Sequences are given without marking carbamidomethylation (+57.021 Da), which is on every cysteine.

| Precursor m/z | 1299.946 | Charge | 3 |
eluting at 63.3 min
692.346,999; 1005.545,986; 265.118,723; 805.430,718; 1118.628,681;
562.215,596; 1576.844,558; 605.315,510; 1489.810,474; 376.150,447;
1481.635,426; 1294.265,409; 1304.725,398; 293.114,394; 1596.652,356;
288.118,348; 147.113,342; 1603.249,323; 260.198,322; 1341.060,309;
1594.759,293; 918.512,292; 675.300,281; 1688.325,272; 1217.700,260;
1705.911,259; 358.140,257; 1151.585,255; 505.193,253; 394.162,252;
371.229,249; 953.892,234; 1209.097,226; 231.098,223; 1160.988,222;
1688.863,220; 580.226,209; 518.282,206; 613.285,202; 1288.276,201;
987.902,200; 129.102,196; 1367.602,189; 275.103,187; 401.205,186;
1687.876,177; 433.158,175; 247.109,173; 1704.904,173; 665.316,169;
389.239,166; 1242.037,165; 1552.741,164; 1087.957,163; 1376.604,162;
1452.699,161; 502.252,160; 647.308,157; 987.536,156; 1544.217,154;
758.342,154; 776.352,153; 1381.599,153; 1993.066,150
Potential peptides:
- EYTEGLTEAKEDDDGDHSSLQSGQSVISLLSSEELK picked at isotope +1: low, 60%
- EYTEGLTEAKEDDDGDHSSLQ(+0.98)SGQSVISLLSSEELK: very low, 30%
Either deamidation, or the instrument picked a heavier isotope.
Peak annotations (first sequence):
147.113 y1
260.198 y2
389.239 y3
518.282 y4
605.315 y5
692.346 y6
805.430 y7
918.512 y8
1005.545 y9
1118.628 y10
1217.700 y11
1304.725 y12
1489.810 y14
1576.844 y15
1704.904 y16
293.114 b2
394.162 b3
580.226 b5
1481.635 b13
1596.652 b14
1160.988 b21^2
1603.249 b30^2
129.102 y1-H2O
371.229 y3-H2O
987.536 y9-H2O
1687.876 y16-NH3
275.103 b2-H2O
376.150 b3-H2O
505.193 b4-H2O
562.215 b5-H2O
675.300 b6-H2O
776.352 b7-H2O
987.902 b18-H2O^2
1087.957 b20-H2O^2
265.118 a2
231.098 internal TE
288.118 internal TEG
401.205 internal TEGL
433.158 internal SSEE
1705.911 y16 iso1

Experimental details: The sample originates from Homo sapiens. Conditions of this sample: clinical group: histologically normal; time: adult; material: CD4+ T cells; extract: basic reversed-phase peptide fractionation; method: basic reversed-phase fractionation, LTQ Orbitrap Elite; fraction: 04. Digestion was done with trypsin. For these spectra the fragmentation method was HCD.